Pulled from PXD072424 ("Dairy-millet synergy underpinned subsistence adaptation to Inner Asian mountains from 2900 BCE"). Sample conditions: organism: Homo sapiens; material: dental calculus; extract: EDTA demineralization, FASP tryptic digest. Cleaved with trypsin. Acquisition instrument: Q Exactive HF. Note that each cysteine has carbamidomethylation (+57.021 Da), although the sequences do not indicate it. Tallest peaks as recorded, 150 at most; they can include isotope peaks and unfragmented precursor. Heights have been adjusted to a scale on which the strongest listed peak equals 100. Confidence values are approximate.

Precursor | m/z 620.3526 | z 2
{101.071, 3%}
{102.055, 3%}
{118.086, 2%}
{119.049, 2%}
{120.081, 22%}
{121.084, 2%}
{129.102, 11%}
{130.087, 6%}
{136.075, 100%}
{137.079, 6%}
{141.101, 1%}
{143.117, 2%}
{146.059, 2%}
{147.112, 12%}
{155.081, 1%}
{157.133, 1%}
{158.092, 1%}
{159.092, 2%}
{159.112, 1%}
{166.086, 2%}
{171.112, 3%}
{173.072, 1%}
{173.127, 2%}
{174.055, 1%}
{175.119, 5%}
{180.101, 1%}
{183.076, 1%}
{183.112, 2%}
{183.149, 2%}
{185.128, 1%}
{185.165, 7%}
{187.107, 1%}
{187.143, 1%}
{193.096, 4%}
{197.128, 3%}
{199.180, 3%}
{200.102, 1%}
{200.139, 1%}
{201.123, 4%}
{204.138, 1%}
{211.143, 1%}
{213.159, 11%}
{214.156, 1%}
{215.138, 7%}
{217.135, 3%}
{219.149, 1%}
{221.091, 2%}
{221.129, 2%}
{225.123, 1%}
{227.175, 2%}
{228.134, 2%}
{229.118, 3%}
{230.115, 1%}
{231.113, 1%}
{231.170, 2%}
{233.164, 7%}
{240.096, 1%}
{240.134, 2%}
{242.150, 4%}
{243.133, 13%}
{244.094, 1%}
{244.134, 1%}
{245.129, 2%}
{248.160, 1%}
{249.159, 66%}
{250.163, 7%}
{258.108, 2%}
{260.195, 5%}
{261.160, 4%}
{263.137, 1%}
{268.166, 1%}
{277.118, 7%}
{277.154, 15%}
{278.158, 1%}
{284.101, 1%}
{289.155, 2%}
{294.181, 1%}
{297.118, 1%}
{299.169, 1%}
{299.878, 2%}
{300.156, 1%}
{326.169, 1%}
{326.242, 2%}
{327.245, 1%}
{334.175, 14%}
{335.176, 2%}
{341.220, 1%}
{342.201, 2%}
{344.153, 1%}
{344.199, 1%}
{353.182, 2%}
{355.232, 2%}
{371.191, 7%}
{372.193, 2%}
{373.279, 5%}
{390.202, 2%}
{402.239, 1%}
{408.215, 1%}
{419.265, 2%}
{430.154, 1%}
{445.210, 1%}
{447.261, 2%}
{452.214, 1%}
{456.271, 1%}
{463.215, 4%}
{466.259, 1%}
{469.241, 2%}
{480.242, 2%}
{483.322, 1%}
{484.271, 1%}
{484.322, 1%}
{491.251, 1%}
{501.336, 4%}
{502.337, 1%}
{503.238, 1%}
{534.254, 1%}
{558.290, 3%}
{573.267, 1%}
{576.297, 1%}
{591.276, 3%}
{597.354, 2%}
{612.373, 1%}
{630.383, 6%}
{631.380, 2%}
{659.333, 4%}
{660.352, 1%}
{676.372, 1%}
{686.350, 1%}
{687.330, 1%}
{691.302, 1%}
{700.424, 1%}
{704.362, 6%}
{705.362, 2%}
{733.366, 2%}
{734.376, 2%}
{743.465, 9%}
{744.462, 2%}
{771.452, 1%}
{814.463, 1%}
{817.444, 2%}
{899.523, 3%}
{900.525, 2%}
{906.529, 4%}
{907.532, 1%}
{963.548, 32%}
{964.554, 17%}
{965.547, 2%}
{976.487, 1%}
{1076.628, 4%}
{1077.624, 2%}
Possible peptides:
#1 YLGYLEQLLK (0.99)
Formula: C60H94N12O16; Calculated monoisotopic mass: 1238.6911 Da; Precursor error: -0.3 ppm; Explained intensity: 65%; Neutral mass: 1238.691 Da; Stretches of unproven order: none
Fragment assignments: imm Q 101.071 | imm E 102.055 | y1-H2O+ 129.102 | y1-NH3+ 130.087 | imm Y 136.075 | imm Y iso1 137.079 | int(LG-CO) 143.117 | y1+ 147.112 | int(LG) 171.112 | int(GY-CO) 193.096 | int(LL-CO) 199.180 | int(QL-CO) 214.156 | int(LE-CO) 215.138 | int(GY) 221.091 | int(LE-H2O) 225.123 | int(LL) 227.175 | int(EQ-H2O) 240.096 | int(QL) 242.150 | int(LE) 243.133 | int(LE) iso1 244.134 | a2+ 249.159 | a2+ iso1 250.163 | int(EQ) 258.108 | y2+ 260.195 | b2+ 277.154 | b2+ iso1 278.158 | b3+ 334.175 | b3+ iso1 335.176 | int(LEQ-H2O) 353.182 | int(QLL) 355.232 | int(LEQ) 371.191 | int(LEQ) iso1 372.193 | y3+ 373.279 | int(LGYL) 447.261 | int(GYLE) 463.215 | int(LEQL) 484.271 | y4+ 501.336 | y4+ iso1 502.337 | int(YLEQ) 534.254 | y5-H2O+ 612.373 | y5+ 630.383 | y6+ 743.465 | y6+ iso1 744.462 | y7+ 906.529 | y7+ iso1 907.532 | y8+ 963.548 | y8+ iso1 964.554 | y9+ 1076.628 | y9+ iso1 1077.624